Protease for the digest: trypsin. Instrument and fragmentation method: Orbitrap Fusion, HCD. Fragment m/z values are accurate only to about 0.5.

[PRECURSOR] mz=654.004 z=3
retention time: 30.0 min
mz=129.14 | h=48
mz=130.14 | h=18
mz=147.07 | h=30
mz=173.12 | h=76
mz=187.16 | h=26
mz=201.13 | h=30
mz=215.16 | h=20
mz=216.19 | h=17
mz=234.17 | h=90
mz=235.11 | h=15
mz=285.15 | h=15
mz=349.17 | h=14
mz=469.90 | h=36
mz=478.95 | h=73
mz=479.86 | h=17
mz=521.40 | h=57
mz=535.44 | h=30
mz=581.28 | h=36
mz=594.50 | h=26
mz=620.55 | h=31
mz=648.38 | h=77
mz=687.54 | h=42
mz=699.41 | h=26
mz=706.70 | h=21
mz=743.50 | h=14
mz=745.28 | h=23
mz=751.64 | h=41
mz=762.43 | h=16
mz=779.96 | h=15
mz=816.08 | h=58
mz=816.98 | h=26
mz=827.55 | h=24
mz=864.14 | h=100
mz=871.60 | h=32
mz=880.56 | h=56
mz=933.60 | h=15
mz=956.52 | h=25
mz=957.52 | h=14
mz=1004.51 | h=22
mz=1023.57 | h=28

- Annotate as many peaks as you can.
  y(1) +K (147.07) | y(2) +S (234.17) | y(3) +D (349.17) | y(5) +GD (521.40) | y(7) +QI (762.43) | y(9) +LE (1004.51) | y(15)++ (880.56) | y(16)+++ +V (620.55) | b(2) +TV (201.13) | b(6) (699.41) | b(7) +K (827.55) | b(8) +E (956.52) | b(8)++ (478.95) | b(9)++ +L (535.44) | b(15)++ (864.14) | y(1)-H2O (129.14) | b(8)-H2O++ (469.90) | a(2) (173.12) | y(13)++ or y(7)-NH3 (745.28) | precursor-H2O+++ (648.38) | b(8) iso1 (957.52)

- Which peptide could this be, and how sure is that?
  TVDRLNKELEQIGDDSK (prob. 0.99)

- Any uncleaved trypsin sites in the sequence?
  Number missed: 2, directly after R4 and K7.